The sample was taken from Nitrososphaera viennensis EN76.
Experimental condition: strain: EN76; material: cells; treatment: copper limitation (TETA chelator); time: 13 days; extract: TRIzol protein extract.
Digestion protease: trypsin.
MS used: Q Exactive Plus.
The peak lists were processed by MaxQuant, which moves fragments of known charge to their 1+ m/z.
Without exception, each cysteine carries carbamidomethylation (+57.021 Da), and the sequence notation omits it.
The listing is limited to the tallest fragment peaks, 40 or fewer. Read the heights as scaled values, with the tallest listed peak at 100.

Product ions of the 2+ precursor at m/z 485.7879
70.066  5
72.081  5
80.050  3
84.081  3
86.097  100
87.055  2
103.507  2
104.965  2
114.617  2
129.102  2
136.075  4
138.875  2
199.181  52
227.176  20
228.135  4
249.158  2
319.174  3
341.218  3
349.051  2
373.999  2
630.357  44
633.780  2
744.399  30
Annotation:
- y3 +SGR, 319.17
- y6 +PTI, 630.36
- y7 +N, 744.40
- b2 +II, 227.18
- b3 +N, 341.22
- a2, 199.18
- internal IN, 228.14
- imm P, 70.07
- imm L/I, 86.10
- imm N, 87.06
Assignment: IINPTISGR
Confidence: probable
Not ruled out: n/a
Elemental formula: C42H75N13O13
Backbone bonds with an ion: 3 of 8
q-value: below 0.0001
From protein: Putative CPISPR-associated protein Cas7 (cas7-1, A0A060HS64)
Position in protein: 140-148
Organism: Nitrososphaera viennensis
Order taken from the database: P4-I6, S7-R9